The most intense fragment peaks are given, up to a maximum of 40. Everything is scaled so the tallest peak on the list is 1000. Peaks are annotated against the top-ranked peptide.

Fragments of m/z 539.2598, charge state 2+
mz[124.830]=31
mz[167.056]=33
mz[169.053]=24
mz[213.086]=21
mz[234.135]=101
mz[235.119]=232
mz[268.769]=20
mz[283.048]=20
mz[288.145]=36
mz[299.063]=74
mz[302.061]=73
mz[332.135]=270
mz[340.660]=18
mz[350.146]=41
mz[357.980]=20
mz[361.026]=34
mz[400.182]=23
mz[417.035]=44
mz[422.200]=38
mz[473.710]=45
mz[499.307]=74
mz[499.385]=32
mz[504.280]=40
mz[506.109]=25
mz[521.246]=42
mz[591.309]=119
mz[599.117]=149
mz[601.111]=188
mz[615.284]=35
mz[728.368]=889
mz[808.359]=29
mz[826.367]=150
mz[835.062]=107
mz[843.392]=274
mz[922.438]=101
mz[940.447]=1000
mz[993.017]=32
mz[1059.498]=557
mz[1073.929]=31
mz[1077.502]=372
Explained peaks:
504.280: y4
591.309: y5
728.368: y6
843.392: y7
422.200: y7^2
940.447: y8
235.119: b2
350.146: b3
473.710: b8^2
826.367: y7-NH3
922.438: y8-H2O
332.135: b3-H2O
400.182: b7-H2O^2
1077.502: p
213.086: int(PD)
Peptide: HPDHSSREL [0.99]
Calculated mass: 1076.4999 Da | Share of listed intensity explained: 66% | Backbone bonds with an ion: 6 of 8 | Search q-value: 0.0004 | From protein: Alpha-(1,6)-fucosyltransferase (FUT8, Q9BYC5) | Protein positions: 35-43 | Organism: Homo sapiens

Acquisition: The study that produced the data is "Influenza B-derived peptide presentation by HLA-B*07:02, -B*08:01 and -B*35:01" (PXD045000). The biological material was derived from Homo sapiens. The study identifies influenza B virus peptides presented by HLA-B*07:02, -B*08:01 and -B*35:01, using C1R B-lymphoblastoid cells transfected with each allele, infected with influenza B or left uninfected, and profiling HLA class I immunopeptidomes. This deposit holds the uninfected C1R.B*07:02 and C1R.B*35:01 samples, each split into 9 peptide fraction pools. Sample details: strain: C1R.B*35:01; material: B-lymphoblastoid cells; genotype: transfected with HLA-B*35:01; treatment: uninfected; extract: HLA class I peptides immunopurified with W6/32 antibody; fraction: pool 4. No protease digestion was performed before the peptides were measured. Instrument = Q Exactive.